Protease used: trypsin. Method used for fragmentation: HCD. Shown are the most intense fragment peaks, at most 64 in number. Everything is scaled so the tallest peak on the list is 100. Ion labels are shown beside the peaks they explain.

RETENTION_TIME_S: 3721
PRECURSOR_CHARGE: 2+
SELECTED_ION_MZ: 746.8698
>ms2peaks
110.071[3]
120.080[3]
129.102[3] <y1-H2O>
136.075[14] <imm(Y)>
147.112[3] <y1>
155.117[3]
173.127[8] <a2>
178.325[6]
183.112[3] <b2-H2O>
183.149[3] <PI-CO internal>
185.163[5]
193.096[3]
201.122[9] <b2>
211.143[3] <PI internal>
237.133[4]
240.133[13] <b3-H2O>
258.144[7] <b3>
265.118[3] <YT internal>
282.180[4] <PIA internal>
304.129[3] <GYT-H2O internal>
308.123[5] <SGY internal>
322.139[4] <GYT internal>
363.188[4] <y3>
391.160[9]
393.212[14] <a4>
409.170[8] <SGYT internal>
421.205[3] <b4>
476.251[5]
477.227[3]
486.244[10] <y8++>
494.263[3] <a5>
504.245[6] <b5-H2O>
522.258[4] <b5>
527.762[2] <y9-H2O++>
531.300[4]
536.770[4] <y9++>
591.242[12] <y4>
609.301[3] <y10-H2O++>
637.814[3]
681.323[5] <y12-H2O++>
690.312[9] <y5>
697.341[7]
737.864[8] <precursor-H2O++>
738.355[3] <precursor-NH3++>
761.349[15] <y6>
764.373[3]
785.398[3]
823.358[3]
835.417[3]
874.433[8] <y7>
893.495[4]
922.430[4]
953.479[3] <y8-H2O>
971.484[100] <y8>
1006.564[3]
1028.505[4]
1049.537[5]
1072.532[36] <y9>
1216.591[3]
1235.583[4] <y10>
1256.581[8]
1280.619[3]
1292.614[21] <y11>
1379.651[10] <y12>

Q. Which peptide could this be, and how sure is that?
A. LSGYTPIAVC[+125.0477]SEK
Reliability: near certain